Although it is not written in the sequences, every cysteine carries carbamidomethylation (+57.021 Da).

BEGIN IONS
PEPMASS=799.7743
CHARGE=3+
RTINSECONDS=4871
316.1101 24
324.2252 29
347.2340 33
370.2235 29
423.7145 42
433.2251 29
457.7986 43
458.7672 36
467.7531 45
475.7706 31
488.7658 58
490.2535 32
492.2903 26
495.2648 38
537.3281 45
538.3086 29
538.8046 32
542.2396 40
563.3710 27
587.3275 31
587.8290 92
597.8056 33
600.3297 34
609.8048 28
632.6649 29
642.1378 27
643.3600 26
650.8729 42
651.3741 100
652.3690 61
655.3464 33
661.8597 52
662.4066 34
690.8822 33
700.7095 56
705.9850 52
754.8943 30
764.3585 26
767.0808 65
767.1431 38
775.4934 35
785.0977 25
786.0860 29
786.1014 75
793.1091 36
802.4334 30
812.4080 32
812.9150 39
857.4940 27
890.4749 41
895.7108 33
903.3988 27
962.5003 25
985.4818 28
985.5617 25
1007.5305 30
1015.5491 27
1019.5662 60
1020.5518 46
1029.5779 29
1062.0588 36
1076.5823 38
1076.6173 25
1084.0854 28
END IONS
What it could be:
- VPTAHLEDVLPLAEDITTILSK and a sodium ion in place of a proton (+21.982 Da), position not fixed by the fragments, low
Neutral mass: 2396.301 Da
Annotation: 347.23 -> y3 | 597.81 -> b11²⁺ | 650.87 -> y12²⁺ | 662.41 -> y6 | 700.71 -> y19³⁺ | 775.49 -> y7 | 1019.57 -> y9

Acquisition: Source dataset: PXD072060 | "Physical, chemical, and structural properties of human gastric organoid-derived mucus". Species listed for the study: Homo sapiens and Sus scrofa domesticus. The protein sample was treated with trypsin for digestion. Instrument for these spectra: Bruker Daltonics timsTOF series.